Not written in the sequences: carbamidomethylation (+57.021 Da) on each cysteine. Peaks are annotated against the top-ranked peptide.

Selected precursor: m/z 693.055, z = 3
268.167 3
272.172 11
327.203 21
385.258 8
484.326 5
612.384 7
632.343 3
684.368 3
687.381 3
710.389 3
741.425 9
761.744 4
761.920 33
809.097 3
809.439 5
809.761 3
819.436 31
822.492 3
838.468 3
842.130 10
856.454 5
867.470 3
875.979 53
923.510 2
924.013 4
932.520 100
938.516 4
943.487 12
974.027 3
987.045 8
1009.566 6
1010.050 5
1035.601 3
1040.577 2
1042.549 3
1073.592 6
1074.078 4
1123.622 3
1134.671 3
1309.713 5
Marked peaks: [(272.17, "y2 +PR"), (385.26, "y3 +L"), (484.33, "y4 +V"), (612.38, "y5 +Q"), (741.43, "y6 +E"), (856.45, "y7 +D"), (943.49, "y8 +S"), (1042.55, "y9 +V"), (1309.71, "y12 +PVA"), (761.92, "y14^2+ +GR"), (819.44, "y15^2+ +D"), (875.98, "y16^2+ +L"), (932.52, "y17^2+ +L"), (327.20, "b3 +NVL"), (1035.60, "b10"), (1134.67, "b11 +V"), (867.47, "y16-NH3^2+"), (923.51, "y17-H2O^2+"), (924.01, "y17-NH3^2+"), (687.38, "precursor-NH3^3+"), (268.17, "internal PVA")]
Sequence: NVLLDGRPVAVSDEQVLPR (0.99)
Modified residues: none
Calculated mass: 2076.1328 Da
Backbone bonds with an ion: 13 of 18
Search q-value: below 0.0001
Protein: SNF2/helicase domain protein (MXAN_2859, Q1D8F3)
Protein positions: 209-227
Taxon: Myxococcus xanthus
Observed mass: 2076.143 Da
Order not fixed by the main ion series: N1-V2, G6-R7, P8-A10, P18-R19

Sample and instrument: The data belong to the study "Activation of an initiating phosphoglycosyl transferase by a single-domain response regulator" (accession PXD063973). Species of origin: Myxococcus xanthus DK 1622. Sample details: strain: DK1622 background; material: cells. Digestion was done with trypsin. Which instrument and fragmentation? Orbitrap Exploris 480 and HCD.